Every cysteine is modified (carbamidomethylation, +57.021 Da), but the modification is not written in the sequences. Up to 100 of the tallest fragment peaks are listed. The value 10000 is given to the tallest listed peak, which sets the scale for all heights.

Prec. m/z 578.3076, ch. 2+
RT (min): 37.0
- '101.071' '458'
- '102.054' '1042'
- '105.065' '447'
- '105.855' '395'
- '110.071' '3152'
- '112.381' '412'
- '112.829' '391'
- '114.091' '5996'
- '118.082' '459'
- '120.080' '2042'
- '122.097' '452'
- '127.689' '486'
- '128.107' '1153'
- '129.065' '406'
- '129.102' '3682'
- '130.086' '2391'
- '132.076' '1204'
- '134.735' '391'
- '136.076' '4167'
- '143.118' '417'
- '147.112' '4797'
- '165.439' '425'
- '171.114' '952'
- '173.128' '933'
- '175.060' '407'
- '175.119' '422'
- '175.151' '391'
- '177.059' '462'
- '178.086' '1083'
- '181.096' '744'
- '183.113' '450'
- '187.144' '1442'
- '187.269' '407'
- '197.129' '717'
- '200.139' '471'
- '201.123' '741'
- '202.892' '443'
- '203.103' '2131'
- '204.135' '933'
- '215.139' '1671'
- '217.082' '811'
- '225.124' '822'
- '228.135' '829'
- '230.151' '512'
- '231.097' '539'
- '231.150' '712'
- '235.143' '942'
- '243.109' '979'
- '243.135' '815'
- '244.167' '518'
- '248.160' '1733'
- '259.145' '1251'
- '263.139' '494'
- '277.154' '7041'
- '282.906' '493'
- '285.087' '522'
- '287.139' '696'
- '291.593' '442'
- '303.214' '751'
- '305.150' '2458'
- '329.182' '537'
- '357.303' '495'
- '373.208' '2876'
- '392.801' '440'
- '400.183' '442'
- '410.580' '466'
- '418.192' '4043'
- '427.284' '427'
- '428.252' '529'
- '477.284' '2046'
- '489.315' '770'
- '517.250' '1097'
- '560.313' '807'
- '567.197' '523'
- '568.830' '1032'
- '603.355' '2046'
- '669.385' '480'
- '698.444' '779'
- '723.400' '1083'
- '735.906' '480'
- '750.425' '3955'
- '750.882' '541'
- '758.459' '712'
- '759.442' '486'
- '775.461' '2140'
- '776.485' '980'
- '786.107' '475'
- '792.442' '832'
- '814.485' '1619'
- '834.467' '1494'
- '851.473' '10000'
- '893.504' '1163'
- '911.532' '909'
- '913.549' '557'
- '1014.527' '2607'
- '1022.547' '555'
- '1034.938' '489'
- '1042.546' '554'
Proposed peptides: {"[+42.0106]-VYTFNSVRK": 0.99}
Mods: acetylation on the N-terminus | Chemical formula: C53H82N14O15 | Error: -6.7 ppm | Explained intensity: 43% | Cleavages seen: 7 of 8 | Residues the ladder does not order: S6-V7
Peak labels: a1+ (114.091) | immonium F (120.080) | y1-H2O+ (129.102) | y1-NH3+ (130.086) | immonium Y (136.076) | y1+ (147.112) | a2+ (277.154) | b2-H2O+ (287.139) | y2+ (303.214) | b2+ (305.150) | y4+ (489.315) | y5+ (603.355) | y6+ (750.425) | y7+ (851.473) | y8+ (1014.527)

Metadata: The sample material stems from Homo sapiens. Proteolytic enzyme: trypsin. Fragmented using HCD.